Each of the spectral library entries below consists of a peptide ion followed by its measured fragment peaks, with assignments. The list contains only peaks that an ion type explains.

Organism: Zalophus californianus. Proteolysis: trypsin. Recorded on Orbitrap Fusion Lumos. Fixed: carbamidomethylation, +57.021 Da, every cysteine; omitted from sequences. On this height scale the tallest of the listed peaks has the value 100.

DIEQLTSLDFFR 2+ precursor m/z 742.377
[158.093,1] y1-NH3
[175.120,11] y1
[197.129,3] int(LT-H2O)
[201.124,78] a2
[214.156,3] int(QL-CO)
[215.140,3] int(LT)
[225.125,2] int(IE-H2O)
[229.120,29] b2
[240.099,23] int(EQ-H2O)
[242.151,3] int(QL)
[243.135,2] int(IE)
[258.110,20] int(EQ)
[305.163,4] y2-NH3
[316.153,2] int(SLD)
[322.189,6] y2
[330.169,1] a3
[340.153,3] b3-H2O
[353.184,5] int(IEQ-H2O)
[358.163,15] b3
[371.195,4] int(IEQ)
[417.201,2] int(TSLD)
[452.232,2] y3-NH3
[468.213,3] b4-H2O
[469.259,32] y3
[486.222,11] b4
[554.797,4] y9-H2O++
[567.262,2] y4-NH3
[571.308,2] a5
[584.287,18] y4
[599.307,5] b5
[697.371,15] y5
[766.391,1] y6-H2O
[767.383,1] y6-NH3
[784.403,43] y6
[867.439,4] y7-H2O
[885.451,100] y7
[980.526,4] y8-H2O
[997.485,2] b9-H2O
[998.536,57] y8
[1108.576,5] y9-H2O
[1109.571,11] y9-NH3
[1126.592,27] y9
[1237.621,6] y10-H2O
[1255.638,18] y10
How sure: confident